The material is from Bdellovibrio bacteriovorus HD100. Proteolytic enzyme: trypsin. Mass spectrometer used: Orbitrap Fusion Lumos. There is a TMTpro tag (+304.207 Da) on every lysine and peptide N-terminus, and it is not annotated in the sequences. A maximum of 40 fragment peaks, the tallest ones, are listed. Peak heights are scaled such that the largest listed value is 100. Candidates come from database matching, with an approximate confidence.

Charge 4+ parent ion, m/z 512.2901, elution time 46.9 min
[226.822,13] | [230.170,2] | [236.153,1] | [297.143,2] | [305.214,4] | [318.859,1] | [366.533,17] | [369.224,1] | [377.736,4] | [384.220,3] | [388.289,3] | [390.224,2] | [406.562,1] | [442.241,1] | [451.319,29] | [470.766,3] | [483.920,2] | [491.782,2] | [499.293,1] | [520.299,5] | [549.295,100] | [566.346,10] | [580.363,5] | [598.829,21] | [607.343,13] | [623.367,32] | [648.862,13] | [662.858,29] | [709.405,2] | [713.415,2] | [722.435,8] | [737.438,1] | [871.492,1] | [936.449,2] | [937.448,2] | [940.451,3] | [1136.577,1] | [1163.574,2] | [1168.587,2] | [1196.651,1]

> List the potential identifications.
- GHVRPMDVQVGDK, probability 99%

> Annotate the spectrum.
305.214 → intact tag
366.533 → b7+++
369.224 → b4-NH3++
377.736 → b4++
442.241 → b9+++
451.319 → y1
491.782 → b6++
499.293 → b2
549.295 → b7++
566.346 → y2
598.829 → b8++
623.367 → y3
662.858 → b9++
722.435 → y4
737.438 → b4-NH3
1196.651 → b8

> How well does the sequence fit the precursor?
The calculated value is m/z 512.2907, and the resulting error is -1.2 ppm.

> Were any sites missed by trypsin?
No missed cleavages.

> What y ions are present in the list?
y1, y2, y3 and y4.